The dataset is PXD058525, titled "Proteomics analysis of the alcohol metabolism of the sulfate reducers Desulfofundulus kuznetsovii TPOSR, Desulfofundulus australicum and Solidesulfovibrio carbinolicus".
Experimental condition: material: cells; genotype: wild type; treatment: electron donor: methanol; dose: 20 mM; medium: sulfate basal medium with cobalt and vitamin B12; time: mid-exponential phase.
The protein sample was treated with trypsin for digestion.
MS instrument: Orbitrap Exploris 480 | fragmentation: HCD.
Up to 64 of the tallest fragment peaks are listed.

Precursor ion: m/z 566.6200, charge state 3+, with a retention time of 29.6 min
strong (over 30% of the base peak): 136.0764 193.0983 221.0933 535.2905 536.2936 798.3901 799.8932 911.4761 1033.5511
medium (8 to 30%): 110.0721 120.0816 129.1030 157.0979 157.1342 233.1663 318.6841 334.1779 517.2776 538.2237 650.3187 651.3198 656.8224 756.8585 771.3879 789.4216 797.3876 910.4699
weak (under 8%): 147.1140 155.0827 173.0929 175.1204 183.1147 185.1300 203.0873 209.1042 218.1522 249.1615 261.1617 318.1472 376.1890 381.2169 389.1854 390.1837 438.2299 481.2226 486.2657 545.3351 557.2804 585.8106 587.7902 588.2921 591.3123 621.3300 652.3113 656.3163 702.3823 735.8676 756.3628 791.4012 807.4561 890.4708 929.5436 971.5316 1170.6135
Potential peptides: {"VGANDAHPEYVAWLR": "99%"}
Modified residues: none; Error: +3.5 ppm; Backbone bonds with an ion: 8 of 14; Stretches of unproven order: N4-D5, P8-E9, Y10-L14
Peak assignments: 175.1204 = y1+; 807.4561 = y6+; 1033.5511 = y8+; 517.2776 = y8++; 1170.6135 = y9+; 585.8106 = y9++; 621.3300 = y10++; 735.8676 = y12++; 771.3879 = y13++; 799.8932 = y14++; 157.0979 = b2+; 129.1030 = a2+; 110.0721 = H immonium; 136.0764 = Y immonium
Likely also present: GYLFDPGYAK, 2+, precursor 565.78. Ions: 147.1140 = y1+; 218.1522 = y2+; 221.0933 = b2+; 334.1779 = b3+; 381.2169 = y3+; 535.2905 = y5+; 650.3187 = y6+; 797.3876 = y7+; 910.4699 = y8+